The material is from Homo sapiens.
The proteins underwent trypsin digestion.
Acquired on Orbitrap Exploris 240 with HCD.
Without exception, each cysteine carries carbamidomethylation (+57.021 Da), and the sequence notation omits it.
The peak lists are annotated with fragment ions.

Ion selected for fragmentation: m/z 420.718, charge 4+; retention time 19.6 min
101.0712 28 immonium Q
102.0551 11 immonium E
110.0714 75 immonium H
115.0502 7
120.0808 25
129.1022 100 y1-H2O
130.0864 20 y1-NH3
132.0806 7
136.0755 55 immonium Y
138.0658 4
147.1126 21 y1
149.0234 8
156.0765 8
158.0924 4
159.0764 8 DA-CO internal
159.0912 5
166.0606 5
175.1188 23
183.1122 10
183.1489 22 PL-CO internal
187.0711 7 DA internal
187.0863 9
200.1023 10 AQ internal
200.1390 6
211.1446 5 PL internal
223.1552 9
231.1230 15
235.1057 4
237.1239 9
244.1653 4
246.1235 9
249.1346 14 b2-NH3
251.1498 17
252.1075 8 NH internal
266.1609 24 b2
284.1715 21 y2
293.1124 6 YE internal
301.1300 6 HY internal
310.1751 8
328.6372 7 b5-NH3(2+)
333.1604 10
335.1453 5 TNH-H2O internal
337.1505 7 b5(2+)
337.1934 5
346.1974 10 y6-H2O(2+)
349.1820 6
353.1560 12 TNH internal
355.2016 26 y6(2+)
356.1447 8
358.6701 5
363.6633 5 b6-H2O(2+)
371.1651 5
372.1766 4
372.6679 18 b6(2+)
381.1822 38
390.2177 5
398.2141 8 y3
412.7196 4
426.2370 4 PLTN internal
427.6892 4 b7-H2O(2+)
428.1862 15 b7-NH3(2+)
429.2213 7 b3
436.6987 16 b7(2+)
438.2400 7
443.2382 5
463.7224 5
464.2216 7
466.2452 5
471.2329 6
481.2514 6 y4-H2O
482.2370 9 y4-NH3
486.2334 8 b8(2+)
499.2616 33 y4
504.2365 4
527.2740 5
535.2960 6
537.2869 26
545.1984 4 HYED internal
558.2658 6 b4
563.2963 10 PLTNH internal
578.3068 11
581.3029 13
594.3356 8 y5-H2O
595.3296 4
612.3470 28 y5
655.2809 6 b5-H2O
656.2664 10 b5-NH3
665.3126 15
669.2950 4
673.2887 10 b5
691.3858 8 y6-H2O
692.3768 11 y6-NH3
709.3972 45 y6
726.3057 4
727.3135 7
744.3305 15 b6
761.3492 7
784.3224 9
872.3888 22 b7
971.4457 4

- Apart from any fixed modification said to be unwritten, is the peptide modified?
  None.

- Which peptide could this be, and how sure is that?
  KHYEDAQVPLTNHK (0.99)

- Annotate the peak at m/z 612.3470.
  m/z 612.3470, ion y5, the last 5 residues (LTNHK), charge 1+.

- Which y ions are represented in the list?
  y1, y2, y3, y4, y5 and y6.

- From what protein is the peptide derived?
  Ubiquitin carboxyl-terminal hydrolase 3 (USP3, Q9Y6I4), residues 59 to 72.